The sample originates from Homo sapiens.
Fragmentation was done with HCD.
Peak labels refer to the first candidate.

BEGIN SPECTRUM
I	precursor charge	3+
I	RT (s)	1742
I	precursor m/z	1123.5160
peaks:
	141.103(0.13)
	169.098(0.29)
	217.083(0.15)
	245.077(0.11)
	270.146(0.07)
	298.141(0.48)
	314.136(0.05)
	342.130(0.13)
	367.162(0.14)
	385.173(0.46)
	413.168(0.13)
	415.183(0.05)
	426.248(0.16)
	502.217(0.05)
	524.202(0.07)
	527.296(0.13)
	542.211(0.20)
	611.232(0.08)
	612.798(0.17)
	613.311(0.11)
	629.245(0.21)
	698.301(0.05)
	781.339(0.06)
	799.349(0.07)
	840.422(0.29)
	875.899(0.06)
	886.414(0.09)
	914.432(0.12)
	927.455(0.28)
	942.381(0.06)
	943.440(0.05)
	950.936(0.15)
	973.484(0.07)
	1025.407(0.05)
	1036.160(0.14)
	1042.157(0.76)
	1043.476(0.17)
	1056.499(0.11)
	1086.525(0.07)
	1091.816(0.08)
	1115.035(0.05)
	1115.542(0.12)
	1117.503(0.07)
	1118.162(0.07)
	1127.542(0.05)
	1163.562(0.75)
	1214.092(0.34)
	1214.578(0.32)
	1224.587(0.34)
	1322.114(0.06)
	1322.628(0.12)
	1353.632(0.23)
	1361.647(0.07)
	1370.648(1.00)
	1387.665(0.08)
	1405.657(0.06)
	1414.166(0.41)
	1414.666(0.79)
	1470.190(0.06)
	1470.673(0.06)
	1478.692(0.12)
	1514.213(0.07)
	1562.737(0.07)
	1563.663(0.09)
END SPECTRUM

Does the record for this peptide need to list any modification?
No, none.

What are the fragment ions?
m/z 426.248: y4
m/z 527.296: y5 +T
m/z 840.422: y8 +PSE
m/z 927.455: y9 +S
m/z 1056.499: y10 +E
m/z 1127.542: y11 +A
m/z 1224.587: y12 +P
m/z 612.798: y12²⁺
m/z 1353.632: y13 +E
m/z 875.899: y18²⁺
m/z 1086.525: y22²⁺
m/z 1115.035: y23²⁺ +G
m/z 1163.562: y24²⁺ +P
m/z 1214.092: y25²⁺ +T
m/z 1322.114: y27²⁺ +SE
m/z 1370.648: y28²⁺ +P
m/z 1414.166: y29²⁺ +S
m/z 1478.692: y30²⁺ +E
m/z 1514.213: y31²⁺ +A
m/z 1562.737: y32²⁺ +P
m/z 1042.157: y32³⁺
m/z 245.077: b2 +DE
m/z 342.130: b3 +P
m/z 413.168: b4 +A
m/z 542.211: b5 +E
m/z 629.245: b6 +S
m/z 942.381: b9 +PSE
m/z 950.936: b20²⁺
m/z 1361.647: y28-H2O²⁺
m/z 1405.657: y29-NH3²⁺
m/z 524.202: b5-H2O
m/z 611.232: b6-H2O
m/z 1025.407: b10-H2O
m/z 217.083: a2
m/z 314.136: a3
m/z 385.173: a4
m/z 1117.503: prec-H2O³⁺
m/z 141.103: int. PA-CO
m/z 169.098: int. PA
m/z 298.141: int. EPA
m/z 415.183: int. PSET
m/z 1115.542: y23²⁺ M+1
m/z 1414.666: y29²⁺ M+1

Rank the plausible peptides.
DEPAESPSETPGPRPAGPAGDEPAESPSETPGPR (99%)